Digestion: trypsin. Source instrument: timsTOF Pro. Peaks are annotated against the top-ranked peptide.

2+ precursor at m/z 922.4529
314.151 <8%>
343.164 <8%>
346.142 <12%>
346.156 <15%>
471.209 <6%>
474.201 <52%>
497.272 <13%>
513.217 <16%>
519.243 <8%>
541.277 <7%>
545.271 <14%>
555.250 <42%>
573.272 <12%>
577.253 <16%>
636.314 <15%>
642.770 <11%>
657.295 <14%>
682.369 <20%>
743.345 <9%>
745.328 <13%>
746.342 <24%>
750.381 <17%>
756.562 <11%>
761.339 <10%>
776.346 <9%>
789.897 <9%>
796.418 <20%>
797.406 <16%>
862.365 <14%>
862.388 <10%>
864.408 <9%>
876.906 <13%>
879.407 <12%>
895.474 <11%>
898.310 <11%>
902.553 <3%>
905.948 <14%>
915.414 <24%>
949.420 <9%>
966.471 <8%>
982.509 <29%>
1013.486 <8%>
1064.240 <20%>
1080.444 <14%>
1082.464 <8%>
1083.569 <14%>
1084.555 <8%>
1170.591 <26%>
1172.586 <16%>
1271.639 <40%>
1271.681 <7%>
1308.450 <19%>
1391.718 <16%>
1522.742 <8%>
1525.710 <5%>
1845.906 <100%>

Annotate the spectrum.
682.369  y5
796.418  y6 +N
895.474  y7 +V
982.509  y8 +S
1083.569  y9 +T
1170.591  y10 +S
1271.639  y11 +T
636.314  y11 2+
346.142  b3 +MVD
474.201  b4 +Q
573.272  b5 +V
761.339  b7 +TS
862.388  b8 +T
949.420  b9 +S
1522.742  b14
555.250  b5-H2O
657.295  b6-NH3
743.345  b7-H2O
545.271  a5
343.164  int. VDQ

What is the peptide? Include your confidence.
MVDQVTSTSVNFNVFR
Estimated confidence: 99%

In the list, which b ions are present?
b3, b4, b5, b7, b8, b9 and b14.

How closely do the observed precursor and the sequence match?
The error is -1.2 ppm relative to the theoretical m/z of 922.4540.

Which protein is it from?
RagB/SusD domain protein (Fjoh_0404, A5FMX2), residues 48 to 63.

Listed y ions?
y5, y6, y7, y8, y9, y10 and y11.